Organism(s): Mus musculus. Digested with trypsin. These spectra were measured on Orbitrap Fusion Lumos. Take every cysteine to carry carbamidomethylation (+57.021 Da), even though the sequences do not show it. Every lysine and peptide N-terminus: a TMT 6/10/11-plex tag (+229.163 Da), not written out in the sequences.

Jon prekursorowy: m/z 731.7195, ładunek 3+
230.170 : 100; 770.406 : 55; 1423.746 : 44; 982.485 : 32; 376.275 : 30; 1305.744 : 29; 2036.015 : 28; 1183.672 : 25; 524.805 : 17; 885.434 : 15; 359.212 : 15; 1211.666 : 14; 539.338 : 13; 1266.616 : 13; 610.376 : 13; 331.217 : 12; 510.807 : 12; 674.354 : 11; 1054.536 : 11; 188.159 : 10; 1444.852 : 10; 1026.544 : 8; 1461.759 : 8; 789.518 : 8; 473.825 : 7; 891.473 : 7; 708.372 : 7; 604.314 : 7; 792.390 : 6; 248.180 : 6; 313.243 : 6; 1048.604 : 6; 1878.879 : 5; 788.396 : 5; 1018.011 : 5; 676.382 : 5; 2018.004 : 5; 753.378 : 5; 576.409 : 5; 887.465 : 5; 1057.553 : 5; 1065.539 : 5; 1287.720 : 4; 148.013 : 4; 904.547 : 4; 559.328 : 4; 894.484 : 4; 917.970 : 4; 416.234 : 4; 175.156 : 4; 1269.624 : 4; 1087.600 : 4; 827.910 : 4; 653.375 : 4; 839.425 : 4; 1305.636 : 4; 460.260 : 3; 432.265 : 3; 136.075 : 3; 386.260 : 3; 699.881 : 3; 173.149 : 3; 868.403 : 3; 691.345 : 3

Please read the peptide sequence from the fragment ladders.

Neutral mass 2192.137 Da (precursor m/z 731.7195, 3+).

y ladder as read from the C-terminus, with water plus a proton (19.018) as the base:
y1 376.275: +357.257 = K(+229.16)
y2 539.338: +163.063 = Y
y3 610.376: +71.038 = A
y4 770.406: +160.030 = C(+57.02)
y5 885.434: +115.028 = perhaps D
y6 982.485: +97.051 = P
From the last y ion up to MH+: 1210.66 = a gap of unknown composition

b ladder (N-terminus first), start = proton (1.007):
b1 359.212: +358.205 = E with the terminal +229.16
b2 460.260: +101.048 = T
b4 604.314: +144.054 = possibly G + S (order not shown)
b5 691.345: +87.031 = S
b6 1048.604: +357.259 = K(+229.16)
b7 1211.666: +163.062 = Y
b9 1423.746: +212.080 = possibly D + P (order not shown)

From these steps alone: ET<gap 144.054>SKYP<gap 115.028>CAYK.

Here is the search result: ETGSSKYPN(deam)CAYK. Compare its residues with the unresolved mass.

144.054 = GS (calculated 144.053)
115.028 = N(deam) (calculated 115.027)
Calculated mass 2192.139 Da; observed 2192.137 Da.

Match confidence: 0.99
Fragment annotation: {"136.075": "imm(Y)", "230.170": "cleaved tag", "331.217": "a1+", "359.212": "b1+", "376.275": "y1+", "432.265": "a2+", "460.260": "b2+", "524.805": "b6++", "539.338": "y2+", "604.314": "b4+", "610.376": "y3+", "691.345": "b5+", "753.378": "y4-NH3+", "770.406": "y4+", "792.390": "b10++", "827.910": "b11++", "868.403": "y5-NH3+", "885.434": "y5+", "917.970": "y12++", "982.485": "y6+", "1048.604": "b6+", "1183.672": "a7+", "1211.666": "b7+", "1423.746": "b9+"}